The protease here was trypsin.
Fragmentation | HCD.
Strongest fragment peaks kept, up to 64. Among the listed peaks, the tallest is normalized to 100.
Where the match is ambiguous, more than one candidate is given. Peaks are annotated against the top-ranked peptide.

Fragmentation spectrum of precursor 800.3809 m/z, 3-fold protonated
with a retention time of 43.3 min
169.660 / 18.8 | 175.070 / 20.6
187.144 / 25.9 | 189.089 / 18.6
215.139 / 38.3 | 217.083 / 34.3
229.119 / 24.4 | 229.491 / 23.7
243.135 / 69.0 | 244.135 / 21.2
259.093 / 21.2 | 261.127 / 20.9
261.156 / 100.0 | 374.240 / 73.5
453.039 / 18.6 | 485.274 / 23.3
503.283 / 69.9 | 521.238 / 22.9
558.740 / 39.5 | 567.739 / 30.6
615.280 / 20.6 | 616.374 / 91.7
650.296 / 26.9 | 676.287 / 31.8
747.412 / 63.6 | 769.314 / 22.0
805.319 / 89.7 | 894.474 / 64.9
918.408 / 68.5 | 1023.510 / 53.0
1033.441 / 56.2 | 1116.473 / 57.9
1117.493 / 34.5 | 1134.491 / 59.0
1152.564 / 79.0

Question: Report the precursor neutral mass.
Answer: 2398.121 Da, i.e. (m/z − 1.00728) × 3.

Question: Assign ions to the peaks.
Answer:
mz,ion
261.156,y2
374.240,y3
503.283,y4
616.374,y5
747.412,y6
894.474,y7
1023.510,y8
1152.564,y9
676.287,b6
805.319,b7
918.408,b8
1033.441,b9
1134.491,b10
567.739,b10++
485.274,y4-H2O
243.135,y4-H2O++
1116.473,b10-H2O
558.740,b10-H2O++
615.280,b11-H2O++
175.070,a2
187.144,int. TL-CO
189.089,int. DT-CO
215.139,int. TL
217.083,int. DT
229.119,int. ID
259.093,int. EE

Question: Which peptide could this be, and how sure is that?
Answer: DSSKEEEIDTLEEFMLEINK
ID confidence: 0.99

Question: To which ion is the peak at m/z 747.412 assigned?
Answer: The m/z 747.412 peak is y6, meaning the last 6 residues (MLEINK), charge 1+.

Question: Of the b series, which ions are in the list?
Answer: b6, b7, b8, b9 and b10.

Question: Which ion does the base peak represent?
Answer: Ion y2 is the peak at m/z 261.156: the last 2 residues (NK), charge 1+.

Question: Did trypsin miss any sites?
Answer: Yes, 1: after K4.